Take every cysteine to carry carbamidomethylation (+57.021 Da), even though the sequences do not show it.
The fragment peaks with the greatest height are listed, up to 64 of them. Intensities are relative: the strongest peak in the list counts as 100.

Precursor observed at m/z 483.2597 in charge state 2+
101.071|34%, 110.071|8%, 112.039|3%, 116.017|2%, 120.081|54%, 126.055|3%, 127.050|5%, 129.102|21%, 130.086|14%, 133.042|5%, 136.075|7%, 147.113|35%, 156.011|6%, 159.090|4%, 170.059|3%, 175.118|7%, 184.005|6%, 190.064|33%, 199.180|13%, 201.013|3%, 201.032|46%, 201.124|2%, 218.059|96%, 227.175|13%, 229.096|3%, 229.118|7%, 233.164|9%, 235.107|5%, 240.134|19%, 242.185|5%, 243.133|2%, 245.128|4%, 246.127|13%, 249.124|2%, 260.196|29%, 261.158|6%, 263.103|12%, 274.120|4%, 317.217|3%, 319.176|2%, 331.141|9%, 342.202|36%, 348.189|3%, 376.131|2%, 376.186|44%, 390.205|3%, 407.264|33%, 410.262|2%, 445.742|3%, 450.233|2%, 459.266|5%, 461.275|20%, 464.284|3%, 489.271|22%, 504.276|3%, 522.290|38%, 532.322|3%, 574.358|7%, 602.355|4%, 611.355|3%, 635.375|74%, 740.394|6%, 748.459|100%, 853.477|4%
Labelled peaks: y1 +K at 147.113, y2 +L at 260.196, y3 +F at 407.264, y4 +D at 522.290, y5 +L at 635.375, y6 +L at 748.459, b2 +GC at 218.059, b3 +L at 331.141, y1-H2O at 129.102, y1-NH3 at 130.086, y2-H2O at 242.185, y4-H2O at 504.276, y7-H2O²⁺ at 445.742, a2 at 190.064, internal-LD-CO at 201.124, internal-LD at 229.118, internal-FL-CO at 233.164, internal-DF-CO at 235.107, internal-CL-CO at 246.127, internal-FL at 261.158, internal-DF at 263.103, internal-CL at 274.120, internal-LLD at 342.202, internal-LDF at 376.186, internal-LLDF at 489.271, imm. F at 120.081, imm. C(cam) at 133.042
Possible sequences:
1) GCLLDFLK (99%)
PTMs: only the fixed ones | Molecular formula: C44H72N10O12S | Precursor error: -0.4 ppm | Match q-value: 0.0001 | From protein: Tyrosine-protein kinase Blk (Blk, P16277) | Residues: 312-319 | Taxon: Mus musculus | Observed mass: 964.505 Da
Probable second peptide in the scan: ILEFFGLK/2 at m/z 483.79, with b2 at 227.175, y3 at 317.217, y4 at 464.284, y5 at 611.355, y6 at 740.394, y7 at 853.477

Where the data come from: The sample comes from Mus musculus. Recorded for this sample: genotype: wild type; material: spleen; extract: integral membrane fraction (carbonate-extracted); time: adult. Protein cleavage by trypsin.